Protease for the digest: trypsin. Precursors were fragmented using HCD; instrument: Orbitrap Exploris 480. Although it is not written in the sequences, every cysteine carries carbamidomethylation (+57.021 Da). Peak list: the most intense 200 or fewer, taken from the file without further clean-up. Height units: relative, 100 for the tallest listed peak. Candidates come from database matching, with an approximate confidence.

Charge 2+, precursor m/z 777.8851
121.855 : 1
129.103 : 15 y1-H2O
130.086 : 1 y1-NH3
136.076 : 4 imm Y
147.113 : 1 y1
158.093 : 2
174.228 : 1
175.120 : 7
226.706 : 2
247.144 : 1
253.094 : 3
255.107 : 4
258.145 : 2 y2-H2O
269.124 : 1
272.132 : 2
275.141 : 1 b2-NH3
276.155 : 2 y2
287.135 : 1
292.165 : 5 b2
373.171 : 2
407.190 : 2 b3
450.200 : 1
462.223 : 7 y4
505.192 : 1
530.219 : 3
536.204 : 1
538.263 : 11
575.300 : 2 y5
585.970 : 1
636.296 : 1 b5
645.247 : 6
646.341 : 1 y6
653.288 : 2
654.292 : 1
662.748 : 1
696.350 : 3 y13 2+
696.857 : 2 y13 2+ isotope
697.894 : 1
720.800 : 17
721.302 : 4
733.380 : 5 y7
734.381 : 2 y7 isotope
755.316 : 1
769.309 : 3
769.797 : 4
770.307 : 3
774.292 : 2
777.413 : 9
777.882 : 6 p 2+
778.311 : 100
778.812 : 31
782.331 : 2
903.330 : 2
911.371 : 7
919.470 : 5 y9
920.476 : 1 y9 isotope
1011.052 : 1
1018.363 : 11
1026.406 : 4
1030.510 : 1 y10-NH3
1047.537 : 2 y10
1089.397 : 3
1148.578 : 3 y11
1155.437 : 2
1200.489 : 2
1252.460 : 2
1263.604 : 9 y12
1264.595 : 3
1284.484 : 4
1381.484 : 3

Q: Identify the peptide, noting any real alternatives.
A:
1. YKDTQSVSAIGEEK - 99%
Another precursor seems to contribute: DREEDEEDAYER (2+), giving y1 175.120; b4 530.219; y4 538.263; b5 645.247; y5 653.288; b6 774.292; y6 782.331; b7 903.330; y7 911.371; b8 1018.363; y8 1026.406; b9 1089.397; y9 1155.437; b10 1252.460; y10 1284.484